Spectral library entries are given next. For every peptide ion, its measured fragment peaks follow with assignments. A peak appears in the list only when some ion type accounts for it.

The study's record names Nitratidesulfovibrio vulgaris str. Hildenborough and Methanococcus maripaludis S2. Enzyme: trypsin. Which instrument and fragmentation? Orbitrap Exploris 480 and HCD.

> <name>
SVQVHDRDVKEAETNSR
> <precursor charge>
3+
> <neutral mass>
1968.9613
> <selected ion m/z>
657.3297
101.071 Th, 267 (imm(Q))
159.113 Th, 883 (a2)
175.119 Th, 70 (y1)
187.108 Th, 294 (b2)
200.140 Th, 51 (int(VQ-CO))
228.134 Th, 65 (int(VQ))
228.171 Th, 40 (int(VK))
315.167 Th, 479 (b3)
376.191 Th, 58 (y3)
414.233 Th, 44 (b4)
467.733 Th, 288 (y8²⁺)
469.230 Th, 199 (b8²⁺)
477.242 Th, 228 (y4)
517.268 Th, 497 (y9²⁺)
518.763 Th, 150 (b9²⁺)
551.291 Th, 53 (b5)
552.611 Th, 50 (y14³⁺)
552.943 Th, 70 (y14³⁺ iso1)
582.810 Th, 258 (b10²⁺)
595.294 Th, 305 (y15³⁺)
606.284 Th, 232 (y5)
628.319 Th, 120 (y16³⁺)
638.328 Th, 132 (b11-H2O²⁺)
647.330 Th, 254 (b11²⁺)
651.327 Th, 154 (precursor-H2O³⁺)
651.655 Th, 336 (precursor-NH3³⁺)
652.832 Th, 375 (y11²⁺)
666.318 Th, 71 (b6)
677.323 Th, 544 (y6)
682.854 Th, 97 (b12²⁺)
701.838 Th, 40 (y12-NH3²⁺)
710.345 Th, 321 (y12²⁺)
747.371 Th, 81 (b13²⁺)
769.871 Th, 83 (y13-H2O²⁺)
770.365 Th, 110 (y13-NH3²⁺)
778.876 Th, 1000 (y13²⁺)
788.349 Th, 57 (y7-H2O)
806.365 Th, 761 (y7)
819.402 Th, 45 (y14-H2O²⁺)
819.898 Th, 77 (y14-NH3²⁺)
828.410 Th, 848 (y14²⁺)
883.441 Th, 140 (y15-H2O²⁺)
883.927 Th, 417 (y15-NH3²⁺)
892.441 Th, 907 (y15²⁺)
934.459 Th, 171 (y8)
937.451 Th, 530 (b8)
1008.528 Th, 43 (a9)
1033.532 Th, 59 (y9)
1036.510 Th, 134 (b9)
Conf.: 99%